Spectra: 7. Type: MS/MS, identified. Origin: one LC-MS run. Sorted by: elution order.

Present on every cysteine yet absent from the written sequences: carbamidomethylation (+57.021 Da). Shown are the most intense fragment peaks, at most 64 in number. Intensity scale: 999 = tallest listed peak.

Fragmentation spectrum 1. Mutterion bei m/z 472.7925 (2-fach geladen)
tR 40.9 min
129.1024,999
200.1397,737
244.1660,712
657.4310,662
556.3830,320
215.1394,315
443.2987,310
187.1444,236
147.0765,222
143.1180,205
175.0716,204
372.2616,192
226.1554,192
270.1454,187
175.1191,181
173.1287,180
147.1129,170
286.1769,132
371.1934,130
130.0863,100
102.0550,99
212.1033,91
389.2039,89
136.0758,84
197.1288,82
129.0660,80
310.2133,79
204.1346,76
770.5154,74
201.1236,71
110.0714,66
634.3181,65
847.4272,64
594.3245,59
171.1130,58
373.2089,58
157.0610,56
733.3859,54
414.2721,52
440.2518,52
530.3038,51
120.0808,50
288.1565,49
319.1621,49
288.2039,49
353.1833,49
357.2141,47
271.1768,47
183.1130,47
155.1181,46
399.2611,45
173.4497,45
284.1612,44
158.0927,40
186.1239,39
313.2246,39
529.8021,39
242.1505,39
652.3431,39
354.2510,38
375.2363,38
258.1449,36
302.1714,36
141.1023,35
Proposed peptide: SSITIAKPK
Reliability: 99%
Modifications: none; Molecular formula: C42H77N11O13; Protein match: Phosphoribosylformylglycinamidine synthase (purL, D5RA32); Residues: 980-988
Explained peaks:
129.1024,999 [y1-H2O]
200.1397,737 [unassigned]
244.1660,712 [y2]
657.4310,662 [y6]
556.3830,320 [y5]
215.1394,315 [unassigned]
443.2987,310 [y4]
187.1444,236 [unassigned]
147.0765,222 [a2]
143.1180,205 [unassigned]
175.0716,204 [b2]
372.2616,192 [y3]
226.1554,192 [y2-H2O]
270.1454,187 [b3-H2O]
175.1191,181 [unassigned]
173.1287,180 [unassigned]
147.1129,170 [y1]
286.1769,132 [int(TIA)]
371.1934,130 [b4-H2O]
130.0863,100 [y1-NH3]
102.0550,99 [unassigned]
212.1033,91 [unassigned]
389.2039,89 [b4]
136.0758,84 [unassigned]
197.1288,82 [unassigned]
129.0660,80 [unassigned]
310.2133,79 [unassigned]
204.1346,76 [unassigned]
770.5154,74 [y7]
201.1236,71 [unassigned]
110.0714,66 [unassigned]
634.3181,65 [unassigned]
847.4272,64 [unassigned]
594.3245,59 [unassigned]
171.1130,58 [unassigned]
373.2089,58 [unassigned]
157.0610,56 [b2-H2O]
733.3859,54 [unassigned]
414.2721,52 [int(TIAK)]
440.2518,52 [unassigned]
530.3038,51 [unassigned]
120.0808,50 [unassigned]
288.1565,49 [b3]
319.1621,49 [unassigned]
288.2039,49 [unassigned]
353.1833,49 [unassigned]
357.2141,47 [unassigned]
271.1768,47 [unassigned]
183.1130,47 [unassigned]
155.1181,46 [unassigned]
399.2611,45 [int(ITIA)]
173.4497,45 [unassigned]
284.1612,44 [int(SIT-H2O)]
158.0927,40 [unassigned]
186.1239,39 [unassigned]
313.2246,39 [int(IAK)]
529.8021,39 [unassigned]
242.1505,39 [unassigned]
652.3431,39 [unassigned]
354.2510,38 [y3-H2O]
375.2363,38 [unassigned]
258.1449,36 [unassigned]
302.1714,36 [int(SIT)]
141.1023,35 [unassigned]

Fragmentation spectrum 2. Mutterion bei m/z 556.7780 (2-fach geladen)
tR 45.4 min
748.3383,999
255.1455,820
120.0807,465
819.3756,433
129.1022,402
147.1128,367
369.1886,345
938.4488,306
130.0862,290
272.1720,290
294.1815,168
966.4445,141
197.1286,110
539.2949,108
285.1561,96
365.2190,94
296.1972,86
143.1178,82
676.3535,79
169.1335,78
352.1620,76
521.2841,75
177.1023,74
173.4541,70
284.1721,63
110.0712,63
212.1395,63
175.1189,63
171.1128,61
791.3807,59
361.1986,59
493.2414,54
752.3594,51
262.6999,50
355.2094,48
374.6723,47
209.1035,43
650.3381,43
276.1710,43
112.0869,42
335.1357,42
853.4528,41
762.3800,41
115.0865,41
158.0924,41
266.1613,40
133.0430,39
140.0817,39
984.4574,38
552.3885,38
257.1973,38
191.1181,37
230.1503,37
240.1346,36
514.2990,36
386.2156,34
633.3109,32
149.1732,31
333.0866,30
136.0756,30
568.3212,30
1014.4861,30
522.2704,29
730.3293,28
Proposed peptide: GFRGASGDAFK
Reliability: 99%
Modifications: none; Molecular formula: C49H73N15O15; Protein match: Large ribosomal subunit protein bL20 (rplT, Q8RGH2); Residues: 22-32
Explained peaks:
748.3383,999 [b8]
255.1455,820 [unassigned]
120.0807,465 [imm F]
819.3756,433 [b9]
129.1022,402 [y1-H2O]
147.1128,367 [y1]
369.1886,345 [unassigned]
938.4488,306 [a10]
130.0862,290 [y1-NH3]
272.1720,290 [unassigned]
294.1815,168 [y2]
966.4445,141 [b10]
197.1286,110 [unassigned]
539.2949,108 [unassigned]
285.1561,96 [unassigned]
365.2190,94 [y3]
296.1972,86 [unassigned]
143.1178,82 [unassigned]
676.3535,79 [unassigned]
169.1335,78 [unassigned]
352.1620,76 [unassigned]
521.2841,75 [unassigned]
177.1023,74 [a2]
173.4541,70 [unassigned]
284.1721,63 [unassigned]
110.0712,63 [unassigned]
212.1395,63 [unassigned]
175.1189,63 [unassigned]
171.1128,61 [unassigned]
791.3807,59 [a9]
361.1986,59 [b3]
493.2414,54 [unassigned]
752.3594,51 [y8]
262.6999,50 [unassigned]
355.2094,48 [unassigned]
374.6723,47 [b8 2+]
209.1035,43 [unassigned]
650.3381,43 [unassigned]
276.1710,43 [y2-H2O]
112.0869,42 [imm R-NH3]
335.1357,42 [unassigned]
853.4528,41 [unassigned]
762.3800,41 [unassigned]
115.0865,41 [unassigned]
158.0924,41 [unassigned]
266.1613,40 [unassigned]
133.0430,39 [unassigned]
140.0817,39 [unassigned]
984.4574,38 [unassigned]
552.3885,38 [unassigned]
257.1973,38 [unassigned]
191.1181,37 [unassigned]
230.1503,37 [unassigned]
240.1346,36 [unassigned]
514.2990,36 [unassigned]
386.2156,34 [unassigned]
633.3109,32 [b7]
149.1732,31 [unassigned]
333.0866,30 [unassigned]
136.0756,30 [unassigned]
568.3212,30 [unassigned]
1014.4861,30 [unassigned]
522.2704,29 [unassigned]
730.3293,28 [b8-H2O]
Likely also present: KKPVVVCGDLNVAHK (3+), giving b2 257.1973, y2 284.1721, y3 355.2094, b5 552.3885, y5 568.3212, y8 853.4528

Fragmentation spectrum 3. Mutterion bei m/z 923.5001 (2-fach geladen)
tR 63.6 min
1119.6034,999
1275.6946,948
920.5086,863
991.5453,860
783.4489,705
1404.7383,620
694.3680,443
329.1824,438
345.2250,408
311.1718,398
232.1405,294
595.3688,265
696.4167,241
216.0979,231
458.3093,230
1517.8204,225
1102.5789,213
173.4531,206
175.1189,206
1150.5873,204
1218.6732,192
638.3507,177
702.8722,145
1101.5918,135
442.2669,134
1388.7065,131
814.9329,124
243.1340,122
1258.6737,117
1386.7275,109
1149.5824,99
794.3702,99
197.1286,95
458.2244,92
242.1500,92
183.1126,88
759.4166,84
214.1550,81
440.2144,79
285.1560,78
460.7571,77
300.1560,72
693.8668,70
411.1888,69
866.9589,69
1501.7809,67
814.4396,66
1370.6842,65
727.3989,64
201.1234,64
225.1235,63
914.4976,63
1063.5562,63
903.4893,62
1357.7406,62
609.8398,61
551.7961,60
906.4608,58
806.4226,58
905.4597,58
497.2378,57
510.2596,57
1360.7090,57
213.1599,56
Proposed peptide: LSQLEGVQAHSTHILGR
Reliability: 99%
Modifications: none; Molecular formula: C79H132N26O25; Protein match: UPF0371 protein FN1121 (FN1121, Q8REI1); Residues: 462-478
Explained peaks:
1119.6034,999 [y10]
1275.6946,948 [y12]
920.5086,863 [y8]
991.5453,860 [y9]
783.4489,705 [y7]
1404.7383,620 [y13]
694.3680,443 [unassigned]
329.1824,438 [b3]
345.2250,408 [y3]
311.1718,398 [b3-H2O]
232.1405,294 [y2]
595.3688,265 [y5]
696.4167,241 [y6]
216.0979,231 [int(SQ)]
458.3093,230 [y4]
1517.8204,225 [y14]
1102.5789,213 [y10-NH3]
173.4531,206 [unassigned]
175.1189,206 [y1]
1150.5873,204 [b11]
1218.6732,192 [y11]
638.3507,177 [y12 2+]
702.8722,145 [y13 2+]
1101.5918,135 [y10-H2O]
442.2669,134 [b4]
1388.7065,131 [b13]
814.9329,124 [y15-NH3 2+]
243.1340,122 [int(LE)]
1258.6737,117 [y12-NH3]
1386.7275,109 [y13-H2O]
1149.5824,99 [unassigned]
794.3702,99 [unassigned]
197.1286,95 [unassigned]
458.2244,92 [int(SQLE)]
242.1500,92 [int(QL)]
183.1126,88 [b2-H2O]
759.4166,84 [y14 2+]
214.1550,81 [int(QL-CO)]
440.2144,79 [unassigned]
285.1560,78 [int(GVQ)]
460.7571,77 [y8 2+]
300.1560,72 [int(LEG)]
693.8668,70 [y13-H2O 2+]
411.1888,69 [unassigned]
866.9589,69 [y16 2+]
1501.7809,67 [b14]
814.4396,66 [y15-H2O 2+]
1370.6842,65 [b13-H2O]
727.3989,64 [b7]
201.1234,64 [b2]
225.1235,63 [int(LE-H2O)]
914.4976,63 [parent-H2O 2+]
1063.5562,63 [b10]
903.4893,62 [y8-NH3]
1357.7406,62 [unassigned]
609.8398,61 [y11 2+]
551.7961,60 [y10-NH3 2+]
906.4608,58 [unassigned]
806.4226,58 [unassigned]
905.4597,58 [unassigned]
497.2378,57 [unassigned]
510.2596,57 [unassigned]
1360.7090,57 [unassigned]
213.1599,56 [unassigned]

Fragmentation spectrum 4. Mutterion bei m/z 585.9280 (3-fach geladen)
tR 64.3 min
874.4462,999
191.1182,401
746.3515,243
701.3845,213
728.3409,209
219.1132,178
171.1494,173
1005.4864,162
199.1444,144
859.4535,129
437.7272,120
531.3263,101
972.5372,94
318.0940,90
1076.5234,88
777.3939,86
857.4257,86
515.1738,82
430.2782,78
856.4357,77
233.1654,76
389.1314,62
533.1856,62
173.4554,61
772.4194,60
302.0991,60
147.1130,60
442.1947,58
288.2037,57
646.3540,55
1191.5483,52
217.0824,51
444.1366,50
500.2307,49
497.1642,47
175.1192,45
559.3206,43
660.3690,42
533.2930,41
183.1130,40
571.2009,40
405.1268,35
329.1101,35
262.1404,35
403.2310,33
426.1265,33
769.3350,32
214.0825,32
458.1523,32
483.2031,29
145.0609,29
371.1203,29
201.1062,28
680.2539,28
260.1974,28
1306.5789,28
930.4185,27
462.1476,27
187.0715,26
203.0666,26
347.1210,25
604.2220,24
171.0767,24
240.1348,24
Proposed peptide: FAGSSDDAMPMDRIDK
Reliability: 99%
Modifications: none; Molecular formula: C72H114N20O27S2; Protein match: L-lysine 2,3-aminomutase (kamA, Q8RHX4); Residues: 139-154
Explained peaks:
874.4462,999 [y7]
191.1182,401 [a2]
746.3515,243 [unassigned]
701.3845,213 [unassigned]
728.3409,209 [int(PMDRID)]
219.1132,178 [b2]
171.1494,173 [unassigned]
1005.4864,162 [y8]
199.1444,144 [unassigned]
859.4535,129 [unassigned]
437.7272,120 [y7 2+]
531.3263,101 [y4]
972.5372,94 [unassigned]
318.0940,90 [int(SDD)]
1076.5234,88 [y9]
777.3939,86 [y6]
857.4257,86 [y7-NH3]
515.1738,82 [unassigned]
430.2782,78 [unassigned]
856.4357,77 [y7-H2O]
233.1654,76 [unassigned]
389.1314,62 [int(SDDA)]
533.1856,62 [unassigned]
173.4554,61 [unassigned]
772.4194,60 [unassigned]
302.0991,60 [int(DDA)]
147.1130,60 [y1]
442.1947,58 [unassigned]
288.2037,57 [unassigned]
646.3540,55 [y5]
1191.5483,52 [y10]
217.0824,51 [unassigned]
444.1366,50 [unassigned]
500.2307,49 [int(PMDR)]
497.1642,47 [unassigned]
175.1192,45 [unassigned]
559.3206,43 [unassigned]
660.3690,42 [unassigned]
533.2930,41 [unassigned]
183.1130,40 [unassigned]
571.2009,40 [unassigned]
405.1268,35 [int(SSDD)]
329.1101,35 [unassigned]
262.1404,35 [y2]
403.2310,33 [unassigned]
426.1265,33 [unassigned]
769.3350,32 [y14 2+]
214.0825,32 [unassigned]
458.1523,32 [unassigned]
483.2031,29 [unassigned]
145.0609,29 [int(GS)]
371.1203,29 [unassigned]
201.1062,28 [unassigned]
680.2539,28 [b7]
260.1974,28 [unassigned]
1306.5789,28 [y11]
930.4185,27 [unassigned]
462.1476,27 [unassigned]
187.0715,26 [int(DA)]
203.0666,26 [int(SD)]
347.1210,25 [int(GSSD)]
604.2220,24 [unassigned]
171.0767,24 [unassigned]
240.1348,24 [unassigned]
Likely also present: VVISAPATGDLK (2+), giving b2 199.1444, y2 260.1974, y5 533.2930, y7 701.3845, y8 772.4194, y9 859.4535, y10 972.5372

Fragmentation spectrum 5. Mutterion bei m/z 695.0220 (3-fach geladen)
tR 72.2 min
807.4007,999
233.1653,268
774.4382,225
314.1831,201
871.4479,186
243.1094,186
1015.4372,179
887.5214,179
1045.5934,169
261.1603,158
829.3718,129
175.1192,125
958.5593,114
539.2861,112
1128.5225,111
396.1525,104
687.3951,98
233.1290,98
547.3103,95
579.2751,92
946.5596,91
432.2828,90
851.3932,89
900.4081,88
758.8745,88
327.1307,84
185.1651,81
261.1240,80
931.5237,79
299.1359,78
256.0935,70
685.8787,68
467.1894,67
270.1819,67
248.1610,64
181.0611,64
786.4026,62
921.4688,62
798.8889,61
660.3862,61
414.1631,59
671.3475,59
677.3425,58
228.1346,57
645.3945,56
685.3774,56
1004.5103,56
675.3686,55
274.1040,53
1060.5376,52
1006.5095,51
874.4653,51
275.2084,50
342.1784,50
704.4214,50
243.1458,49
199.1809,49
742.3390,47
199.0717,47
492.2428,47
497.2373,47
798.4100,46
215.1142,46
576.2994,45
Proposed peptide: AGGGVKPYFEGGQMPIYRR
Reliability: 90%
Modifications: none; Molecular formula: C94H143N27O25S; Protein match: Large ribosomal subunit protein uL15 (rplO, Q8RIH5); Residues: 41-59
Explained peaks:
807.4007,999 [y13 2+]
233.1653,268 [unassigned]
774.4382,225 [unassigned]
314.1831,201 [a5]
871.4479,186 [y14 2+]
243.1094,186 [b4]
1015.4372,179 [unassigned]
887.5214,179 [unassigned]
1045.5934,169 [unassigned]
261.1603,158 [unassigned]
829.3718,129 [unassigned]
175.1192,125 [y1]
958.5593,114 [unassigned]
539.2861,112 [y9 2+]
1128.5225,111 [unassigned]
396.1525,104 [unassigned]
687.3951,98 [y5-NH3]
233.1290,98 [unassigned]
547.3103,95 [unassigned]
579.2751,92 [unassigned]
946.5596,91 [unassigned]
432.2828,90 [unassigned]
851.3932,89 [unassigned]
900.4081,88 [unassigned]
758.8745,88 [y12 2+]
327.1307,84 [unassigned]
185.1651,81 [unassigned]
261.1240,80 [unassigned]
931.5237,79 [unassigned]
299.1359,78 [unassigned]
256.0935,70 [unassigned]
685.8787,68 [unassigned]
467.1894,67 [unassigned]
270.1819,67 [unassigned]
248.1610,64 [unassigned]
181.0611,64 [unassigned]
786.4026,62 [unassigned]
921.4688,62 [unassigned]
798.8889,61 [y13-NH3 2+]
660.3862,61 [unassigned]
414.1631,59 [unassigned]
671.3475,59 [y18 3+]
677.3425,58 [y11 2+]
228.1346,57 [unassigned]
645.3945,56 [unassigned]
685.3774,56 [unassigned]
1004.5103,56 [unassigned]
675.3686,55 [unassigned]
274.1040,53 [unassigned]
1060.5376,52 [y9-NH3]
1006.5095,51 [b10]
874.4653,51 [unassigned]
275.2084,50 [unassigned]
342.1784,50 [b5]
704.4214,50 [y5]
243.1458,49 [unassigned]
199.1809,49 [unassigned]
742.3390,47 [unassigned]
199.0717,47 [unassigned]
492.2428,47 [unassigned]
497.2373,47 [unassigned]
798.4100,46 [unassigned]
215.1142,46 [a4]
576.2994,45 [unassigned]
Likely also present: ESGASAINIDTAIK (2+), giving b3 274.1040, y4 432.2828, y5 547.3103, y7 774.4382, y8 887.5214, y9 958.5593, y10 1045.5934

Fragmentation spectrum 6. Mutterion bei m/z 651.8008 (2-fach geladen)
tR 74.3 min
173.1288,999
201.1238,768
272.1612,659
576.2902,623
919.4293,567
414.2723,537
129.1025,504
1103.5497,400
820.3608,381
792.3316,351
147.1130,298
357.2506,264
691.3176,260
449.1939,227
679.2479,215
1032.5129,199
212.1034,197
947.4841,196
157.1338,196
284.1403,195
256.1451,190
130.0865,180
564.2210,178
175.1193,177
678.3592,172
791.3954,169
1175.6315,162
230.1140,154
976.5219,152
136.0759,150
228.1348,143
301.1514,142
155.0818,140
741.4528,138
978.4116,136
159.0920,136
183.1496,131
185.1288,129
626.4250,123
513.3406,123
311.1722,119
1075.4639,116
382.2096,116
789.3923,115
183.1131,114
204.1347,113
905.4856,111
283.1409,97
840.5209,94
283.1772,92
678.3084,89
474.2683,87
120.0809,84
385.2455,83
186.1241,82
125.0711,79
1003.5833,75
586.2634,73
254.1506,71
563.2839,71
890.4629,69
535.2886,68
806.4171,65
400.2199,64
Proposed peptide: LNPWLDDGCGR
Reliability: 90%
Modifications: only the fixed ones; Molecular formula: C55H83N17O18S; Protein match: Peptidase S8/S53 domain-containing protein (HMPREF0397_1983, D5RFJ8); Residues: 322-332
Explained peaks:
173.1288,999 [unassigned]
201.1238,768 [unassigned]
272.1612,659 [unassigned]
576.2902,623 [unassigned]
919.4293,567 [unassigned]
414.2723,537 [unassigned]
129.1025,504 [unassigned]
1103.5497,400 [unassigned]
820.3608,381 [unassigned]
792.3316,351 [y7]
147.1130,298 [unassigned]
357.2506,264 [unassigned]
691.3176,260 [unassigned]
449.1939,227 [y4]
679.2479,215 [y6]
1032.5129,199 [unassigned]
212.1034,197 [unassigned]
947.4841,196 [unassigned]
157.1338,196 [unassigned]
284.1403,195 [unassigned]
256.1451,190 [unassigned]
130.0865,180 [unassigned]
564.2210,178 [y5]
175.1193,177 [y1]
678.3592,172 [unassigned]
791.3954,169 [unassigned]
1175.6315,162 [unassigned]
230.1140,154 [unassigned]
976.5219,152 [unassigned]
136.0759,150 [unassigned]
228.1348,143 [b2]
301.1514,142 [unassigned]
155.0818,140 [unassigned]
741.4528,138 [unassigned]
978.4116,136 [y8]
159.0920,136 [imm W]
183.1496,131 [unassigned]
185.1288,129 [unassigned]
626.4250,123 [unassigned]
513.3406,123 [unassigned]
311.1722,119 [unassigned]
1075.4639,116 [y9]
382.2096,116 [unassigned]
789.3923,115 [unassigned]
183.1131,114 [unassigned]
204.1347,113 [unassigned]
905.4856,111 [unassigned]
283.1409,97 [unassigned]
840.5209,94 [unassigned]
283.1772,92 [unassigned]
678.3084,89 [unassigned]
474.2683,87 [unassigned]
120.0809,84 [unassigned]
385.2455,83 [unassigned]
186.1241,82 [unassigned]
125.0711,79 [unassigned]
1003.5833,75 [unassigned]
586.2634,73 [unassigned]
254.1506,71 [unassigned]
563.2839,71 [unassigned]
890.4629,69 [unassigned]
535.2886,68 [unassigned]
806.4171,65 [unassigned]
400.2199,64 [unassigned]
Likely also present: KGDYVDLVGPIK (2+), giving y1 147.1130, b2 186.1241, b3 301.1514, y3 357.2506, y4 414.2723, y5 513.3406, b5 563.2839, y6 626.4250, b6 678.3084, y7 741.4528, b7 791.3954, y8 840.5209, b8 890.4629, b9 947.4841, y9 1003.5833, y11 1175.6315

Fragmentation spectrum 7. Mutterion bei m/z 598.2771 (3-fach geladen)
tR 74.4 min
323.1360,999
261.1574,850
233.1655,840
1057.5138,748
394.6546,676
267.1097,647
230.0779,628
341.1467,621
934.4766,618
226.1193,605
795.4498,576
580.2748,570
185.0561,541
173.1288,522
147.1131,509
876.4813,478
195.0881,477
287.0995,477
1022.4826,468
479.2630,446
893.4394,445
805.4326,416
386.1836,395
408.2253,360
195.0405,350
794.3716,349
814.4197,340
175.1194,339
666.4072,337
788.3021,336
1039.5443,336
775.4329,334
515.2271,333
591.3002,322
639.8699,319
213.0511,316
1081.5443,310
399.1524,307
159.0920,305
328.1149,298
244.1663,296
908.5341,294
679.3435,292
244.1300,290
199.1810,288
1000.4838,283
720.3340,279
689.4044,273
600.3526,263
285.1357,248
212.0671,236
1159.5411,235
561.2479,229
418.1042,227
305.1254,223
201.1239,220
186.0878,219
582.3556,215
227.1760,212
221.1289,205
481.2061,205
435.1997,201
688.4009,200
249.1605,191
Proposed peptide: DNGVTFHEVDAEAFNK
Reliability: 99%
Modifications: none; Molecular formula: C78H113N21O28; Protein match: Bacterial extracellular solute-binding protein, family 7 (HMPREF0397_0438, D5RB53); Residues: 297-312
Explained peaks:
323.1360,999 [unassigned]
261.1574,850 [y2]
233.1655,840 [unassigned]
1057.5138,748 [unassigned]
394.6546,676 [unassigned]
267.1097,647 [unassigned]
230.0779,628 [b2]
341.1467,621 [unassigned]
934.4766,618 [unassigned]
226.1193,605 [unassigned]
795.4498,576 [unassigned]
580.2748,570 [y10 2+]
185.0561,541 [unassigned]
173.1288,522 [unassigned]
147.1131,509 [y1]
876.4813,478 [unassigned]
195.0881,477 [unassigned]
287.0995,477 [b3]
1022.4826,468 [y9]
479.2630,446 [y4]
893.4394,445 [y8]
805.4326,416 [unassigned]
386.1836,395 [int(TFH)]
408.2253,360 [y3]
195.0405,350 [unassigned]
794.3716,349 [y7]
814.4197,340 [unassigned]
175.1194,339 [unassigned]
666.4072,337 [unassigned]
788.3021,336 [unassigned]
1039.5443,336 [unassigned]
775.4329,334 [unassigned]
515.2271,333 [int(TFHE)]
591.3002,322 [unassigned]
639.8699,319 [unassigned]
213.0511,316 [b2-NH3]
1081.5443,310 [unassigned]
399.1524,307 [unassigned]
159.0920,305 [unassigned]
328.1149,298 [unassigned]
244.1663,296 [unassigned]
908.5341,294 [unassigned]
679.3435,292 [y6]
244.1300,290 [y2-NH3]
199.1810,288 [unassigned]
1000.4838,283 [unassigned]
720.3340,279 [unassigned]
689.4044,273 [unassigned]
600.3526,263 [unassigned]
285.1357,248 [unassigned]
212.0671,236 [b2-H2O]
1159.5411,235 [y10]
561.2479,229 [unassigned]
418.1042,227 [unassigned]
305.1254,223 [unassigned]
201.1239,220 [unassigned]
186.0878,219 [unassigned]
582.3556,215 [unassigned]
227.1760,212 [unassigned]
221.1289,205 [unassigned]
481.2061,205 [int(HEVD)]
435.1997,201 [unassigned]
688.4009,200 [unassigned]
249.1605,191 [unassigned]

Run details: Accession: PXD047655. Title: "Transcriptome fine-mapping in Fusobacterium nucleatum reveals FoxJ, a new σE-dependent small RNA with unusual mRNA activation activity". The sample analysed here came from Fusobacterium nucleatum subsp. nucleatum ATCC 23726. Conditions of this sample: strain: ATCC 23726; material: cells; genome: NZ_CP028109.1. The enzyme used for digestion was trypsin. Precursors were fragmented using HCD; instrument: Orbitrap Fusion.